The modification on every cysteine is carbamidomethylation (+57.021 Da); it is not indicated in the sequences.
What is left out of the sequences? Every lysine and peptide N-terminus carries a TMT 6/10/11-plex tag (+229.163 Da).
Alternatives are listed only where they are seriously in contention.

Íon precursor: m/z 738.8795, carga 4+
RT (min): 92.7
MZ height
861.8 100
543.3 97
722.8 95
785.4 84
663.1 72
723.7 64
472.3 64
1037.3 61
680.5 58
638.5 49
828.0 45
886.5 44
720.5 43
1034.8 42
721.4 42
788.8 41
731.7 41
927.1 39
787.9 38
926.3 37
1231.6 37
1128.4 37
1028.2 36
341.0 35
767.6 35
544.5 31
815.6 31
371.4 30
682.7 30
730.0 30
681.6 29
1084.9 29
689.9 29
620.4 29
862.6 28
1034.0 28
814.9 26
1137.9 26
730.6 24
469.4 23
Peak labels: 371.4 -> y3, 472.3 -> y4, 543.3 -> y5, 680.5 -> y6, 341.0 -> y6(2+), 767.6 -> y7, 663.1 -> y12(2+), 731.7 -> y13(2+), 787.9 -> y14(2+), 926.3 -> y16(2+), 1034.0 -> y18(2+), 638.5 -> b4, 785.4 -> b5, 886.5 -> b6, 1231.6 -> b9, 814.9 -> b12(2+), 1037.3 -> b16(2+), 828.0 -> b20(3+), 927.1 -> b23(3+), 620.4 -> b4-H2O, 689.9 -> y18(3+) or b10(2+), 861.8 -> y15(2+) or b21(3+), 1084.9 -> y19(2+) or b17-H2O(2+), 544.5 -> y5+i, 681.6 -> y6+i
Hits:
1) SGYTFTSEEFIHTITELSHATPVR - 0.99
Modified residues: only the fixed ones
Calculated mass: 2951.4868 Da
Bonds covered: 15 of 23
From protein: Nif11 domain-containing protein (Synpcc7942_2366, Q31KM3)
Species: Synechococcus elongatus
Order not fixed by the main ion series: S1-T4, S7-E8, T13-E16, P22-V23

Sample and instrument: The biological source of the sample is Synechococcus elongatus PCC 7942 = FACHB-805. Conditions of this sample: strain: PCC 7942; time: dawn; extract: soluble supernatant fraction. Proteins were cut into peptides with trypsin. Instrument = Orbitrap Fusion Lumos; fragmentation = CID. Fragment m/z values are accurate only to about 0.5.